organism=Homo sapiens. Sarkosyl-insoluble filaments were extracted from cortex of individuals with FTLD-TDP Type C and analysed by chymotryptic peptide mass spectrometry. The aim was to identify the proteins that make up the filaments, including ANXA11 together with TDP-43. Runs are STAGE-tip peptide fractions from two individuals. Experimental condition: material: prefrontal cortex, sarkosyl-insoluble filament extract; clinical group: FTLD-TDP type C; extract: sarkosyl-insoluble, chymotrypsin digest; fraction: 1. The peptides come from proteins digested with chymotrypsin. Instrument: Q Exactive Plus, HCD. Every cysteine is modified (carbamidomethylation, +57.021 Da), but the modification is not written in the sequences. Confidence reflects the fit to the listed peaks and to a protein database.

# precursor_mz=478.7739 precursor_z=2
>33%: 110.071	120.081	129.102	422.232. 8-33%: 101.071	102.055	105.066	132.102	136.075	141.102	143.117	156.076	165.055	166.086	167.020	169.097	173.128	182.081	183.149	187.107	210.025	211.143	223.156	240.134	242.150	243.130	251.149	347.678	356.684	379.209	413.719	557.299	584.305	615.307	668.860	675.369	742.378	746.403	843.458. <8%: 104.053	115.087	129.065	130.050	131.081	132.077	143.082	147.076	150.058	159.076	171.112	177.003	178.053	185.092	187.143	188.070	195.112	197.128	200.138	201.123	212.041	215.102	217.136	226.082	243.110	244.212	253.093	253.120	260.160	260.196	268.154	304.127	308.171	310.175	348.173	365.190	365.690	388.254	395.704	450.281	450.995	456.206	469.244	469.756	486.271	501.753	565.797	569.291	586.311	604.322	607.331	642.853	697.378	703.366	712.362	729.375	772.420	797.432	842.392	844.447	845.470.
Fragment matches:
  101.071 immonium Q
  102.055 immonium E
  132.102 y1
  183.149 a2
  211.143 b2
  240.134 internal PAA
  242.150 y2-H2O
  243.130 y2-NH3
  260.160 y2
  365.190 y7-NH3++
  388.254 y3
  413.719 y8-NH3++
  422.232 y8++
  456.206 internal PAASE
  569.291 b6
  584.305 internal PAASEK
  586.311 y5-H2O
  604.322 y5
  675.369 y6
  697.378 b7
  729.375 y7-NH3
  746.403 y7
  843.458 y8
Peptide: IPAASEKQL, probability 99%
Backbone bonds with an ion: 7 of 8 | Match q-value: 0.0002 | From protein: Glutamate dehydrogenase 1, mitochondrial (GLUD1, P00367) | Position in protein: 380-388 | Order not shown by the fragments: S5-E6